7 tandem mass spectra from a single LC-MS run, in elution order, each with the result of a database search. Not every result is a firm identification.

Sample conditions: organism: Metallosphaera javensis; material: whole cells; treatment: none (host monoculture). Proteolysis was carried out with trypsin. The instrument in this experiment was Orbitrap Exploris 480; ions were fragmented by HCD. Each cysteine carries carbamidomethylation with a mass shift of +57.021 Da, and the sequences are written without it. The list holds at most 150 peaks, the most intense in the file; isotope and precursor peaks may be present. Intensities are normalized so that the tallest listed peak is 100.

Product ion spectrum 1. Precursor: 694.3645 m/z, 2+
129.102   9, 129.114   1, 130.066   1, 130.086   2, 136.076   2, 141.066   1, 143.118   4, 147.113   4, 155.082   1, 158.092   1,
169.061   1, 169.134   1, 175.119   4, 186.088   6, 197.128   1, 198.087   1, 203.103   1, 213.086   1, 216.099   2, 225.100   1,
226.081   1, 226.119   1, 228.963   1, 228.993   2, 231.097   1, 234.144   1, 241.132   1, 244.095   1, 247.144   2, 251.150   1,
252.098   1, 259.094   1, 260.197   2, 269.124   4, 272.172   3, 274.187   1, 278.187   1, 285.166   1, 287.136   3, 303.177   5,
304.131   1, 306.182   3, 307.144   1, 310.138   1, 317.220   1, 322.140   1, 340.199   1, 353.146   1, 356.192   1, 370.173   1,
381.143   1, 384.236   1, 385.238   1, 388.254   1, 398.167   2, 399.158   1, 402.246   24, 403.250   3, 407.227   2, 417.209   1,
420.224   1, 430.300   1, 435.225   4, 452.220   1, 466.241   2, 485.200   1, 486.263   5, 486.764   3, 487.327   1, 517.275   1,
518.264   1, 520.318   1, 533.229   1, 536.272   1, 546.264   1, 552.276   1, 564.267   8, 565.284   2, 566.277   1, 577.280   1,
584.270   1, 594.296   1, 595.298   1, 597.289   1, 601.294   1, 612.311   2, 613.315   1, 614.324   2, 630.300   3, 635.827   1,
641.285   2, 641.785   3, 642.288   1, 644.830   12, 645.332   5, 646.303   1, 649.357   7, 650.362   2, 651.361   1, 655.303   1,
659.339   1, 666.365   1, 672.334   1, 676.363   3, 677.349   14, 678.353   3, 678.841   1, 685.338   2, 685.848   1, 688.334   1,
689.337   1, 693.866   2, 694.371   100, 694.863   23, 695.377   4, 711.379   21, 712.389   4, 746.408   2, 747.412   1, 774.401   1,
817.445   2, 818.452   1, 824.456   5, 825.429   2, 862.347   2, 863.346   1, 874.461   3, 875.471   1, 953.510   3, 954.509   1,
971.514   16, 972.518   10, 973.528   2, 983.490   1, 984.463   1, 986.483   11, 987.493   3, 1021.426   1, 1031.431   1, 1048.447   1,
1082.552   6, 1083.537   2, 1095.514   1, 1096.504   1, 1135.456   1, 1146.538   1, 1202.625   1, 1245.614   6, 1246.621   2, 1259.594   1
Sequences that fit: no peptide assigned
Precursor neutral mass: 1386.714 Da

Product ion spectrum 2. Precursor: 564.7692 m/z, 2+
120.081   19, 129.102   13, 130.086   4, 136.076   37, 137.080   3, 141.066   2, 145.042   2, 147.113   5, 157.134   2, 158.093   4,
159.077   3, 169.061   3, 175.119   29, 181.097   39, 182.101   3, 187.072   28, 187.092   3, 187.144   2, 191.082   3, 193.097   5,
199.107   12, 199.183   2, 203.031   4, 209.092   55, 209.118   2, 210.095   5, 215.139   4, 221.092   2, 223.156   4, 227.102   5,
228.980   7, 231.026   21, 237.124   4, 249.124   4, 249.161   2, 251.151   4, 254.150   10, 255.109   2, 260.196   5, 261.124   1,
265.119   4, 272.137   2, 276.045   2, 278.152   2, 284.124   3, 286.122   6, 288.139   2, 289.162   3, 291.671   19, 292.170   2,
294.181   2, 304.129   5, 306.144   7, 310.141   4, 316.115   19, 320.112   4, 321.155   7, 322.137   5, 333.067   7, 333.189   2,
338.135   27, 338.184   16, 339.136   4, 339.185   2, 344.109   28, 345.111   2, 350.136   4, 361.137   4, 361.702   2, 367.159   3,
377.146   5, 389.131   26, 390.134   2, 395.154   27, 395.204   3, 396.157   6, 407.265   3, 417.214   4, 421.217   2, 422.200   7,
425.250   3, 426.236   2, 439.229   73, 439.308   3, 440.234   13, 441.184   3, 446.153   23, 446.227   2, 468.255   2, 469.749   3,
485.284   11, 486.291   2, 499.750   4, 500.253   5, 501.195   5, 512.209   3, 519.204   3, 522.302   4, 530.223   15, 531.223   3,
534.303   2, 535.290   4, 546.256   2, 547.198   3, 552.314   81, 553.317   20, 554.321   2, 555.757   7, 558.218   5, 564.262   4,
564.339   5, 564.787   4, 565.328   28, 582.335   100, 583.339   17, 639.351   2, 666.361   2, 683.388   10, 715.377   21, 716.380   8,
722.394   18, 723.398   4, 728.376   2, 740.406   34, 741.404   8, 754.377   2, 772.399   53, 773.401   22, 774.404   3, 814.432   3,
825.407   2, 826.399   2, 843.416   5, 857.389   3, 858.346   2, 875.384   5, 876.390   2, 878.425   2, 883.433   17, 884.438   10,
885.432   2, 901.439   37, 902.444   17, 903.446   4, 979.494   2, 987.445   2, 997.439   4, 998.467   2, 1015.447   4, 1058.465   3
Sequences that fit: {"EPEGYITYR selected as M+1": "fairly high"}
Elemental formula: C51H74N12O17
Matched intensity: 50%
Precursor neutral mass: 1127.524 Da (M+1 peak)
Annotated peaks: 175.119 -> y1; 338.184 -> y2; 439.229 -> y3; 552.314 -> y4; 715.377 -> y5; 772.399 -> y6; 901.439 -> y7; 499.750 -> y8++; 227.102 -> b2; 158.093 -> y1-NH3; 321.155 -> y2-NH3; 421.217 -> y3-H2O; 422.200 -> y3-NH3; 534.303 -> y4-H2O; 535.290 -> y4-NH3; 883.433 -> y7-H2O; 209.092 -> b2-H2O; 338.135 -> b3-H2O; 395.154 -> b4-H2O; 558.218 -> b5-H2O; 199.107 -> a2; 555.757 -> p-NH3++; 159.077 -> internal EG-CO; 169.061 -> internal EG-H2O; 187.072 -> internal EG; 187.144 -> internal IT-CO; 193.097 -> internal GY-CO; 215.139 -> internal IT; 221.092 -> internal GY; 237.124 -> internal TY-CO; 265.119 -> internal TY; 284.124 -> internal PEG; 350.136 -> internal EGY; 136.076 -> imm Y; 137.080 -> imm Y M+1; 210.095 -> b2-H2O M+1; 339.136 -> b3-H2O M+1; 339.185 -> y2 M+1; 396.157 -> b4-H2O M+1; 440.234 -> y3 M+1; 500.253 -> y8++ M+1; 553.317 -> y4 M+1; 554.321 -> y4 M+2; 716.380 -> y5 M+1; 773.401 -> y6 M+1; 774.404 -> y6 M+2; 884.438 -> y7-H2O M+1; 902.444 -> y7 M+1; 903.446 -> y7 M+2

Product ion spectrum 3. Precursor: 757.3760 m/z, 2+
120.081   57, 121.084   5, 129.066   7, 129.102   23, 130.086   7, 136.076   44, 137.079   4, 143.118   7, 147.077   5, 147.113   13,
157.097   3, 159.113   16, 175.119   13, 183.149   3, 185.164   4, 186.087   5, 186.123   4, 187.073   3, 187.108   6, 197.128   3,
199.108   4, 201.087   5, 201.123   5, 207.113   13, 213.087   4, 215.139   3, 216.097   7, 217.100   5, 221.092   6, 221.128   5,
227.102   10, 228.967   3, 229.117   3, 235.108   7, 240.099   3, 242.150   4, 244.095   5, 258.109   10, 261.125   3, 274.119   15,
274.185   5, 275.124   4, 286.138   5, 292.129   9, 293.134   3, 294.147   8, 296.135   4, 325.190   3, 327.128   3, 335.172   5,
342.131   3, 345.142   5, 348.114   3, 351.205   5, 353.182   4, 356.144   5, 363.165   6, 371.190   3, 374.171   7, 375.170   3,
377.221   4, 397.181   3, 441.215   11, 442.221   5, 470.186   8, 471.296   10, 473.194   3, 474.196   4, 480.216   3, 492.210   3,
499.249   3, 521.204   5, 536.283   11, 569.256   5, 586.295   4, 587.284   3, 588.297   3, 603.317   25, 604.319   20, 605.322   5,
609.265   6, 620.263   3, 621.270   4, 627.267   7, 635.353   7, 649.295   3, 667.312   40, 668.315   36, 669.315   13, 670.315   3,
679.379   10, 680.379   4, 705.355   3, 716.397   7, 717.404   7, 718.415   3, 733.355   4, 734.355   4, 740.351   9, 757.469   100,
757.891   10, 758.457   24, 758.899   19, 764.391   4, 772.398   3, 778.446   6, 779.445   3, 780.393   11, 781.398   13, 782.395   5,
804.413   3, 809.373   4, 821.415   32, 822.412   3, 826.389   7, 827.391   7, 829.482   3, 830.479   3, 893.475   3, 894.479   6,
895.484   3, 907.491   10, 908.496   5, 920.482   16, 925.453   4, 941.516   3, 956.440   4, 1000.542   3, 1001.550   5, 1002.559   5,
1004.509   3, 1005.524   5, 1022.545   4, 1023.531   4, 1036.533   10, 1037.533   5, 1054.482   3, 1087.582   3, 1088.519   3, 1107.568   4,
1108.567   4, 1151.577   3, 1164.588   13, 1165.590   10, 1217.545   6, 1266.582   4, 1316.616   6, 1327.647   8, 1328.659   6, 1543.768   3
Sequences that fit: {"FSGAEQIIPEFM(ox)K selected as M+1": "high"}
Elemental formula: C69H105N15O21S
Matched intensity: 40%
Precursor neutral mass: 1512.737 Da (M+1 peak)
Annotated peaks: 147.113 -> y1; 294.147 -> y2; 441.215 -> y3; 667.312 -> y5; 780.393 -> y6; 893.475 -> y7; 235.108 -> b2; 292.129 -> b3; 363.165 -> b4; 492.210 -> b5; 620.263 -> b6; 733.355 -> b7; 129.102 -> y1-H2O; 130.086 -> y1-NH3; 603.317 -> y5-CH4SO; 649.295 -> y5-H2O; 716.397 -> y6-CH4SO; 829.482 -> y7-CH4SO; 1004.509 -> y8-NH3; 274.119 -> b3-H2O; 474.196 -> b5-H2O; 207.113 -> a2; 335.172 -> a4; 705.355 -> a7; 216.097 -> internal SGA; 240.099 -> internal GAE-H2O; 258.109 -> internal GAE; 345.142 -> internal SGAE; 353.182 -> internal EQI-H2O; 371.190 -> internal EQI; 374.171 -> internal PEF; 521.204 -> internal PEFM(ox); 120.081 -> imm F; 121.084 -> imm F M+1; 275.124 -> b3-H2O M+1; 293.134 -> b3 M+1; 442.221 -> y3 M+1; 604.319 -> y5-CH4SO M+1; 605.322 -> y5-CH4SO M+2; 621.270 -> b6 M+1; 668.315 -> y5 M+1; 669.315 -> y5 M+2; 670.315 -> y5 M+3; 717.404 -> y6-CH4SO M+1; 734.355 -> b7 M+1; 781.398 -> y6 M+1; 782.395 -> y6 M+2; 830.479 -> y7-CH4SO M+1; 894.479 -> y7 M+1; 895.484 -> y7 M+2

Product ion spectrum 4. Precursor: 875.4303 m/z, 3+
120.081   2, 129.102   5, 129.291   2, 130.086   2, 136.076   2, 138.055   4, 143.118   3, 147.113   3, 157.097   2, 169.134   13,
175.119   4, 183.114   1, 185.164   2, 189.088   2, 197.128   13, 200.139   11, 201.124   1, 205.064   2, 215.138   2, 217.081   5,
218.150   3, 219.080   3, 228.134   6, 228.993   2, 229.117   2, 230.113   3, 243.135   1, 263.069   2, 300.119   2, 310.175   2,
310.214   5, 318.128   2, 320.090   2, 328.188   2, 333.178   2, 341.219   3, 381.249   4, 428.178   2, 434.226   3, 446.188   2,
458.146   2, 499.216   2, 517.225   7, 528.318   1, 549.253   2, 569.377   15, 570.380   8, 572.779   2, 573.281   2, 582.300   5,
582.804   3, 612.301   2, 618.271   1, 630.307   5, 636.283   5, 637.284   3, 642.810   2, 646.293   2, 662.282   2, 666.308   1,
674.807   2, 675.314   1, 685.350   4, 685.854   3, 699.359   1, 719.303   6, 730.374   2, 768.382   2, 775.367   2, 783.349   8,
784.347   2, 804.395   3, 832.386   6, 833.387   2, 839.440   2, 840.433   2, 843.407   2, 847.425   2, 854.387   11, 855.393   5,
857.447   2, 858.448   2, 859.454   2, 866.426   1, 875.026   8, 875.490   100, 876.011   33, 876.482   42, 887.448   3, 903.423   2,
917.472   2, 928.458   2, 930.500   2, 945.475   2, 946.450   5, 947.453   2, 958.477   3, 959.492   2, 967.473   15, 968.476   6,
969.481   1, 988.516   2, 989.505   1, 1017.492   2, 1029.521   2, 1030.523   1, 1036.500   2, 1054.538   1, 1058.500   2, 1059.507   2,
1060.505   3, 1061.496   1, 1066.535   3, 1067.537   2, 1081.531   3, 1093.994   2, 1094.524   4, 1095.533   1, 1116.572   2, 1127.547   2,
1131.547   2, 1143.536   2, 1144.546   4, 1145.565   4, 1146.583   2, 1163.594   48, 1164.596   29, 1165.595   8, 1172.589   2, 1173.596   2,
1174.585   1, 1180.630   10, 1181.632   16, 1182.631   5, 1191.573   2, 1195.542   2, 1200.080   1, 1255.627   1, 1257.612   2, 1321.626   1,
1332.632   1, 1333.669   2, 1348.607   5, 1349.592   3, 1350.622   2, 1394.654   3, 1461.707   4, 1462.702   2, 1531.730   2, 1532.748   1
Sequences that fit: no confident match
Precursor neutral mass: 2623.269 Da

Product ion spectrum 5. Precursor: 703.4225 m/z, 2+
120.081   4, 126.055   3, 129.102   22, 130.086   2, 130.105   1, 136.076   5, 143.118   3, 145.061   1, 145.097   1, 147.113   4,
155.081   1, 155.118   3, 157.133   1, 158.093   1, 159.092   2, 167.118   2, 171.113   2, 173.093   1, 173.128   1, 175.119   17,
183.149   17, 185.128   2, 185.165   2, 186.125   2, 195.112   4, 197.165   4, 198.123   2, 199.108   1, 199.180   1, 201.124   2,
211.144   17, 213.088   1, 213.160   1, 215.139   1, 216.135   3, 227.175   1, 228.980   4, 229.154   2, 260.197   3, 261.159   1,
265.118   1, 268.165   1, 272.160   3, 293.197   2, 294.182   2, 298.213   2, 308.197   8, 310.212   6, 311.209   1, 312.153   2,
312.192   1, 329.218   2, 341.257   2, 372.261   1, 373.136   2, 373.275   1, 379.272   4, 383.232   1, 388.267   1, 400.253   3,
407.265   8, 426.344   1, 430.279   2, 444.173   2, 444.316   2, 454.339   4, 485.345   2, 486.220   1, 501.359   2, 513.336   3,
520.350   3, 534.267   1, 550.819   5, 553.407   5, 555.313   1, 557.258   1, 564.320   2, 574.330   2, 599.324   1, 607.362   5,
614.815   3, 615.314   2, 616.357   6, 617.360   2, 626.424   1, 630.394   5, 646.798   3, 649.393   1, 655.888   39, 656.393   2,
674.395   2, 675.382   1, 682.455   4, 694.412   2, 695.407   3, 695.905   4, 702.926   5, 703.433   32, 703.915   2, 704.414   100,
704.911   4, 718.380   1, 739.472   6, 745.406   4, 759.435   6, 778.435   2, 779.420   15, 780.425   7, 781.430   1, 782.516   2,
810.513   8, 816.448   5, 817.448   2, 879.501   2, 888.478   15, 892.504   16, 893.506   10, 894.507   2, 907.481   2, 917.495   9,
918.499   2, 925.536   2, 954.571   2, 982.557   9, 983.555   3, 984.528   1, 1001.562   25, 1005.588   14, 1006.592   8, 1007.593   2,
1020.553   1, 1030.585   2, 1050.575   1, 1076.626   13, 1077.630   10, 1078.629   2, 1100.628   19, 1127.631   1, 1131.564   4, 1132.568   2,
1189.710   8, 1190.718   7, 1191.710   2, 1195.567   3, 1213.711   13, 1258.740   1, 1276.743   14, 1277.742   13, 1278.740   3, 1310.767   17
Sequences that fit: {"KSLALLYWALAR selected as M+1": "high"}
Elemental formula: C68H109N17O15
Matched intensity: 31%
Precursor neutral mass: 1404.830 Da (M+1 peak)
Annotated peaks: 175.119 -> y1; 430.279 -> y4; 616.357 -> y5; 779.420 -> y6; 892.504 -> y7; 1005.588 -> y8; 1076.626 -> y9; 1189.710 -> y10; 1276.743 -> y11; 216.135 -> b2; 329.218 -> b3; 400.253 -> b4; 513.336 -> b5; 626.424 -> b6; 158.093 -> y1-NH3; 1258.740 -> y11-H2O; 198.123 -> b2-H2O; 199.108 -> b2-NH3; 311.209 -> b3-H2O; 312.192 -> b3-NH3; 383.232 -> b4-NH3; 372.261 -> a4; 485.345 -> a5; 694.412 -> p-NH3++; 702.926 -> p++; 272.160 -> internal SLA; 298.213 -> internal LAL; 534.267 -> internal LYWA; 136.076 -> imm Y; 159.092 -> imm W; 617.360 -> y5 M+1; 703.433 -> p++ M+1; 780.425 -> y6 M+1; 781.430 -> y6 M+2; 893.506 -> y7 M+1; 894.507 -> y7 M+2; 1006.592 -> y8 M+1; 1007.593 -> y8 M+2; 1077.630 -> y9 M+1; 1078.629 -> y9 M+2; 1190.718 -> y10 M+1; 1277.742 -> y11 M+1; 1278.740 -> y11 M+2

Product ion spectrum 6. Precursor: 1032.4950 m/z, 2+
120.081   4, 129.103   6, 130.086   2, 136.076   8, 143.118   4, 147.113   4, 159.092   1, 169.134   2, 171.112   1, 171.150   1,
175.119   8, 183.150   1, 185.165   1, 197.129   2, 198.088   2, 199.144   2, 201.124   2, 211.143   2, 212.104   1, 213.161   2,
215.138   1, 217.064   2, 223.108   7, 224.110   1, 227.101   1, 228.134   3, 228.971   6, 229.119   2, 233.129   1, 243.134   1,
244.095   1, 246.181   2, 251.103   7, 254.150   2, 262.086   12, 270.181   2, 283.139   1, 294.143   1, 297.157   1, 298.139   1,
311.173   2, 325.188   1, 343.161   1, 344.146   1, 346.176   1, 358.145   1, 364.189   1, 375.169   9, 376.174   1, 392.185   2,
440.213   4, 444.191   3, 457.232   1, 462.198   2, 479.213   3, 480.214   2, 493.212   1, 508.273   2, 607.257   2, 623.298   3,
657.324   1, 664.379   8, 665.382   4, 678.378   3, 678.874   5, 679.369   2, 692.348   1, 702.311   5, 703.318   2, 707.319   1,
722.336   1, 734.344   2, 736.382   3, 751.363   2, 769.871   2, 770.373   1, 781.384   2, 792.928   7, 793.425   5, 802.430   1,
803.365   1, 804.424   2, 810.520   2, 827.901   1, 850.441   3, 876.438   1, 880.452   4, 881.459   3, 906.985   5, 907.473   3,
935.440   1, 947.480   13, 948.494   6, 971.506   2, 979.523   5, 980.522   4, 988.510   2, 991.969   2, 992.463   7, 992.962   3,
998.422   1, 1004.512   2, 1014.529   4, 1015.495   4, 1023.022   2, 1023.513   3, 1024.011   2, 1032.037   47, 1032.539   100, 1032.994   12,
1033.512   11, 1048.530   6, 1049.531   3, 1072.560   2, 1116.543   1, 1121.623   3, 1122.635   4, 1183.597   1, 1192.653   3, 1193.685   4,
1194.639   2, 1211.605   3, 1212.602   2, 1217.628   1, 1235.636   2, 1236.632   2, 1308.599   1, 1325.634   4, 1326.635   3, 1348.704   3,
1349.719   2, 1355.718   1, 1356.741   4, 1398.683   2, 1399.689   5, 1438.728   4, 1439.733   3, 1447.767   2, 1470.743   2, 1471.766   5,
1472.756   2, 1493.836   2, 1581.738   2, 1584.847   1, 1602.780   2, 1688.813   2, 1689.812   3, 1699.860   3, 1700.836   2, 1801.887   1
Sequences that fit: {"M(ox)NLSYLNYTPVQDFDVK selected as M+1": "high"}
Elemental formula: C93H139N21O30S
Matched intensity: 24%
Precursor neutral mass: 2062.975 Da (M+1 peak)
Annotated peaks: 147.113 -> y1; 246.181 -> y2; 508.273 -> y4; 623.298 -> y5; 751.363 -> y6; 850.441 -> y7; 947.480 -> y8; 1048.530 -> y9; 1211.605 -> y10; 1325.634 -> y11; 1438.728 -> y12; 1688.813 -> y14; 1801.887 -> y15; 262.086 -> b2; 375.169 -> b3; 462.198 -> b4; 129.103 -> y1-H2O; 130.086 -> y1-NH3; 734.344 -> y6-NH3; 1308.599 -> y11-NH3; 198.088 -> b2-CH4SO; 311.173 -> b3-CH4SO; 358.145 -> b3-NH3; 444.191 -> b4-H2O; 607.257 -> b5-H2O; 998.422 -> b8-NH3; 325.188 -> internal PVQ; 343.161 -> internal VQD; 346.176 -> internal LSY-H2O; 364.189 -> internal LSY; 440.213 -> internal PVQD; 702.311 -> internal PVQDFD; 120.081 -> imm F; 136.076 -> imm Y; 376.174 -> b3 M+1; 703.318 -> internal PVQDFD M+1; 1049.531 -> y9 M+1; 1212.602 -> y10 M+1; 1326.635 -> y11 M+1; 1439.733 -> y12 M+1; 1689.812 -> y14 M+1

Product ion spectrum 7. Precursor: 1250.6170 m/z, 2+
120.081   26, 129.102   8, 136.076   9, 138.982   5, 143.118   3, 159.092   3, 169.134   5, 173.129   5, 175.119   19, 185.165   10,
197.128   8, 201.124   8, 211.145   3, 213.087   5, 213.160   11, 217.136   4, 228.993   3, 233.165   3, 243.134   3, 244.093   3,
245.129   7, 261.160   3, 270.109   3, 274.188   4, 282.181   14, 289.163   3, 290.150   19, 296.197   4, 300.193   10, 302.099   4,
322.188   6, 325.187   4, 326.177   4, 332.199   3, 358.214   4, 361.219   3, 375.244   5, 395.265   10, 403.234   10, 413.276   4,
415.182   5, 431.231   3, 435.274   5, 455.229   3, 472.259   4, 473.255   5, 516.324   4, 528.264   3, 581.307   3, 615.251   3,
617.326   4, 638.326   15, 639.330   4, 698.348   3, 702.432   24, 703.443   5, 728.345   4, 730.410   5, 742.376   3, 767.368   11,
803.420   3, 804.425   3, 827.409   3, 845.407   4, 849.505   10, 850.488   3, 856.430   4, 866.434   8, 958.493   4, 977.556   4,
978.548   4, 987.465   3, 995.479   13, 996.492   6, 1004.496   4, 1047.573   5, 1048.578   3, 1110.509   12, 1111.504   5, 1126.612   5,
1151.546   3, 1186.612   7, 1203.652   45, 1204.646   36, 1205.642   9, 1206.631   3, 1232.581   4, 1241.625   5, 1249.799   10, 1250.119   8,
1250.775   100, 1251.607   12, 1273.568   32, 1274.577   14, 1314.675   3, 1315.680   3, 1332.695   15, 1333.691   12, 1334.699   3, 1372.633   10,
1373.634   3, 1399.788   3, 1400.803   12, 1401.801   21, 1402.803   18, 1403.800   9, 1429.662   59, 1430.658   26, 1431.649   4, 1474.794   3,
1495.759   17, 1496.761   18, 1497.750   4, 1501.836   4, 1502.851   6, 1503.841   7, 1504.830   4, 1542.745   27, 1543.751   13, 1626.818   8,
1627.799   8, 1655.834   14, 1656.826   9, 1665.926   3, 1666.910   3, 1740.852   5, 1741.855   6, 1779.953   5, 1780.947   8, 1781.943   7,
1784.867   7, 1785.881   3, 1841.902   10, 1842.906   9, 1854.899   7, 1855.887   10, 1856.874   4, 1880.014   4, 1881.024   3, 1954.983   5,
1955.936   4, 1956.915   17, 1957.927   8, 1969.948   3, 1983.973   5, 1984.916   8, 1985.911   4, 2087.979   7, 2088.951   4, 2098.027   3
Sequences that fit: {"AAFLLEN(deam)NMYEPEQFPGLIFR": "medium", "AAFLLENN(deam)MYEPEQFPGLIFR": "very low"}
These differ only in where the modification sits.
Precursor neutral mass: 2499.219 Da
Annotated peaks, assuming the first: 175.119 -> y1; 322.188 -> y2; 435.274 -> y3; 702.432 -> y6; 849.505 -> y7; 977.556 -> y8; 1203.652 -> y10; 1332.695 -> y11; 1495.759 -> y12; 1626.818 -> y13; 1740.852 -> y14; 1855.887 -> y15; 1984.916 -> y16; 2098.027 -> y17; 290.150 -> b3; 403.234 -> b4; 516.324 -> b5; 1314.675 -> y11-H2O; 1315.680 -> y11-NH3; 742.376 -> b7-H2O; 856.430 -> b8-H2O; 987.465 -> b9-H2O; 1241.625 -> p-H2O++; 332.199 -> internal AFL; 120.081 -> imm F; 136.076 -> imm Y; 1204.646 -> y10 M+1; 1205.642 -> y10 M+2; 1333.691 -> y11 M+1; 1334.699 -> y11 M+2; 1496.761 -> y12 M+1; 1741.855 -> y14 M+1; 1856.874 -> y15 M+1; 1985.911 -> y16 M+1